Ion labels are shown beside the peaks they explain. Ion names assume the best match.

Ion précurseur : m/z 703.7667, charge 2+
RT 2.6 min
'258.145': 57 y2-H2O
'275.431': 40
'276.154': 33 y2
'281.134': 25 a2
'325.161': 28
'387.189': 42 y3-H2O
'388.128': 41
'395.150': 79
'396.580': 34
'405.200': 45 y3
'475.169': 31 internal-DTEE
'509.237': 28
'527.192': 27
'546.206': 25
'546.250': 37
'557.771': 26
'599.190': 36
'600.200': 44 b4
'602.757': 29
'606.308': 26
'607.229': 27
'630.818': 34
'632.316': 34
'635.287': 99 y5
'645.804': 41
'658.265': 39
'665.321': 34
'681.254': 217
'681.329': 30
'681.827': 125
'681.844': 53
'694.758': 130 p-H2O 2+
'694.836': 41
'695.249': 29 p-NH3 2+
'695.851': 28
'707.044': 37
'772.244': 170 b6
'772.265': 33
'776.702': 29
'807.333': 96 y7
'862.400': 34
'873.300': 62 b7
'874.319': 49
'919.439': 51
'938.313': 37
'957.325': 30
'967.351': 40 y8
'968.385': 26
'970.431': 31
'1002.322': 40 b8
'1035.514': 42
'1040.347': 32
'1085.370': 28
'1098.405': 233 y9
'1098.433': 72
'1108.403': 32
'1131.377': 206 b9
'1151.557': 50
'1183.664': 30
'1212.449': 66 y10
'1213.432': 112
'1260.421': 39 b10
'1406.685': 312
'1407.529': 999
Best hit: [+57.0215]-HNMC[+57.0215]GDTEEEK (prob. 65%); else H[+57.0215]NMC[+57.0215]GDTEEEK (prob. 25%)
The doubt is over which residue is modified.
From protein: Glutathione S-transferase Mu 5 (Gstm5, P48774)
Location: 87-97
Taxon: Mus musculus
Observed mass: 1405.519 Da

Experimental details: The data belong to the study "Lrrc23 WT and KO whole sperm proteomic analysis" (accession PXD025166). Sample source (organism): Mus musculus. Conditions of this sample: material: sperm; genotype: wild type; extract: urea lysate, trypsin digest. The proteins underwent trypsin digestion. Acquisition was done on timsTOF Pro.